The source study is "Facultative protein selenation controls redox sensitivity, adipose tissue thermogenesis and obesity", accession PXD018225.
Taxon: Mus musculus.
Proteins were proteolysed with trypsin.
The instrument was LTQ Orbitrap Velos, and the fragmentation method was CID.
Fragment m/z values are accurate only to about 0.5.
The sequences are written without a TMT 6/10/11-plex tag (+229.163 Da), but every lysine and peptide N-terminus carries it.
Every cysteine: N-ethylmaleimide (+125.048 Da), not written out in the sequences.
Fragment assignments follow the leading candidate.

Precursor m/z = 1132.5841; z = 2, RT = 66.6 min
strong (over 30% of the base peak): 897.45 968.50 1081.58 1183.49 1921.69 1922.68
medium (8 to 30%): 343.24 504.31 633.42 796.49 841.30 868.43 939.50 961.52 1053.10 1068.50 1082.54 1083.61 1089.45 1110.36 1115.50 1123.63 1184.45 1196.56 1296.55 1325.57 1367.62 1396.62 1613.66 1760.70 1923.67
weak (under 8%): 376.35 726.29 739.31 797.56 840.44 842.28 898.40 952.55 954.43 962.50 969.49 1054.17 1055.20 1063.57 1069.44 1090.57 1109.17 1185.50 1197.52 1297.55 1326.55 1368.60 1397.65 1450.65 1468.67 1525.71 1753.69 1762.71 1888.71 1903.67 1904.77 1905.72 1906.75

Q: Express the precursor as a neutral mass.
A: That works out to 2263.154 Da: (m/z − 1.00728) × 2.

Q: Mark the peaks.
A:
376.35: y1 +K
504.31: y2 +Q
633.42: y3 +E
796.49: y4 +Y
897.45: y5 +T
968.50: y6 +A
1081.58: y7 +L
1196.56: y8 +D
1325.57: y9 +E
1396.62: y10 +A
1525.71: y11 +E
1753.69: y12 +C
1921.69: y14 +PA
961.52: y14++
343.24: b1 +L
739.31: b4 +PAC
868.43: b5 +E
939.50: b6 +A
1068.50: b7 +E
1183.49: b8 +D
1296.55: b9 +L
1367.62: b10 +A
1468.67: b11 +T
1760.70: b13 +YE
1888.71: b14 +Q
1063.57: y7-H2O
952.55: y14-H2O++
1450.65: b11-H2O
1613.66: b12-H2O
840.44: a5
1123.63: p-H2O++
797.56: y4 M+1
898.40: y5 M+1
969.49: y6 M+1
1069.44: b7 M+1
1082.54: y7 M+1
1184.45: b8 M+1
1197.52: y8 M+1
1297.55: b9 M+1
1326.55: y9 M+1
1368.60: b10 M+1
1397.65: y10 M+1
1922.68: y14 M+1

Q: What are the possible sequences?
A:
1. LPACEAEDLATYEQK: 0.99

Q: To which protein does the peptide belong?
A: Small ribosomal subunit protein mS27 (Mrps27, Q8BK72), residues 365 to 379.

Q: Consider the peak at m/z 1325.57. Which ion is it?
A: What appears at m/z 1325.57 is y9, namely the last 9 residues (EDLATYEQK), charge 1+.

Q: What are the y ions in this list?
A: y1, y2, y3, y4, y5, y6, y7, y8, y9, y10, y11, y12 and y14.